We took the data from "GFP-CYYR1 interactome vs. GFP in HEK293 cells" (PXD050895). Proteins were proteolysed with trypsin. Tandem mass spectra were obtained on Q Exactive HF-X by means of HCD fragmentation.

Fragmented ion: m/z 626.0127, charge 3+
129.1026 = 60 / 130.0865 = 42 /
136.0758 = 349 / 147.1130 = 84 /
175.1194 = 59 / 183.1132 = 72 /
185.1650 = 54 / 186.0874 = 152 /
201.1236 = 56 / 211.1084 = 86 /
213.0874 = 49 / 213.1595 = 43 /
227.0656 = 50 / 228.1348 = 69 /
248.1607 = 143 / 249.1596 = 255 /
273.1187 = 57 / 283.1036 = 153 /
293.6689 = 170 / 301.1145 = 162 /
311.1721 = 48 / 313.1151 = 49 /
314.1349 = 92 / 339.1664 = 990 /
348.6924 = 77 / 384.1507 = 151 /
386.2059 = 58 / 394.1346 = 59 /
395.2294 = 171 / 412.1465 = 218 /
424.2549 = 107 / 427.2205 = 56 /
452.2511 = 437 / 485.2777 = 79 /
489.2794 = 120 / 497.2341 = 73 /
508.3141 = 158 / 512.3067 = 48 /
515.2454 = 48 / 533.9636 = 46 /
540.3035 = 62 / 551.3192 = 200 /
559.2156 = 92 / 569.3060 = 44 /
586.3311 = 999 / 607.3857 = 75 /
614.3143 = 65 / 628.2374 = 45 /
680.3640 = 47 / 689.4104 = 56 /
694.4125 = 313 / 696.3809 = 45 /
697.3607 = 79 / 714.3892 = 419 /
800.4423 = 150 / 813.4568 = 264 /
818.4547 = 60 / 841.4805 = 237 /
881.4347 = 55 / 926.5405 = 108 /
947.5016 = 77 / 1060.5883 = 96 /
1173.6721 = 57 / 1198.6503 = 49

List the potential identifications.
YLPDTLLLEECGLLRK
Estimated confidence: firm, 99%

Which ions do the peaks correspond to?
129.1026 y1-H2O+ | 130.0865 y1-NH3+ | 136.0758 Imm-Y | 147.1130 y1+ | 249.1596 a2+ | 533.9636 y14+++ | 689.4104 y6+ | 694.4125 y12++ | 800.4423 y14++ | 818.4547 y7+ | 947.5016 y8+ | 1060.5883 y9+ | 1173.6721 y10+